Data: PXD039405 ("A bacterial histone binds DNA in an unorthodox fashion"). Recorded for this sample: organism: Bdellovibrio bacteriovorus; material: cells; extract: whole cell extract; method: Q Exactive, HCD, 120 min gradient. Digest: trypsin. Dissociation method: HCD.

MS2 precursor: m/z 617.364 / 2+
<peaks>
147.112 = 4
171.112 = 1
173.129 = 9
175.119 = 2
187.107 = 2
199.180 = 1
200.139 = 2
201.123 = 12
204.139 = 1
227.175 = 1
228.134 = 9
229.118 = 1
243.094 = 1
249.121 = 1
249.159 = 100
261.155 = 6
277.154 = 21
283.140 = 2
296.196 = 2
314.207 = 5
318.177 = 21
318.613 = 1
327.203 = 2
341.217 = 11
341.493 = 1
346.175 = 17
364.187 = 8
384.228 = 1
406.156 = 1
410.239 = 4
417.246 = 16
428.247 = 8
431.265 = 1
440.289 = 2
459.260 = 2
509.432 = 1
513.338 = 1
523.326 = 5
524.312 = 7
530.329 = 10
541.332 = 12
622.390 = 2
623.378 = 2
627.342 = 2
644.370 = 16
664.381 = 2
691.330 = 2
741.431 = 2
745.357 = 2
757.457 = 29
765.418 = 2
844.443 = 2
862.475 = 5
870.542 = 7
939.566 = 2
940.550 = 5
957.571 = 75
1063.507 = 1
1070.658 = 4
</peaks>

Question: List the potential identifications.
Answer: YISILNLVGNK - near certain, 99%

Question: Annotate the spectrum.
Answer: 147.112 is y1; 173.129 is int. IS-CO; 199.180 is int. IL-CO; 200.139 is int. LN-CO; 201.123 is int. IS; 227.175 is int. IL; 228.134 is int. LN; 249.159 is a2; 261.155 is y2; 277.154 is b2; 296.196 is int. ISI-H2O; 314.207 is int. ISI; 318.177 is y3; 327.203 is int. NLV; 341.217 is int. ILN; 346.175 is b3-H2O; 364.187 is b3; 417.246 is y4; 428.247 is int. SILN; 440.289 is int. LNLV; 459.260 is b4-H2O; 530.329 is y5; 627.342 is y6-NH3; 644.370 is y6; 757.457 is y7; 870.542 is y8; 939.566 is y9-H2O; 940.550 is y9-NH3; 957.571 is y9; 1070.658 is y10

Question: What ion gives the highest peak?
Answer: The ion at m/z 249.159 is a2, corresponding to the first 2 residues (YI), charge 1+, minus CO.

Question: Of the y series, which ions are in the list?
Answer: y1, y2, y3, y4, y5, y6, y7, y8, y9 and y10.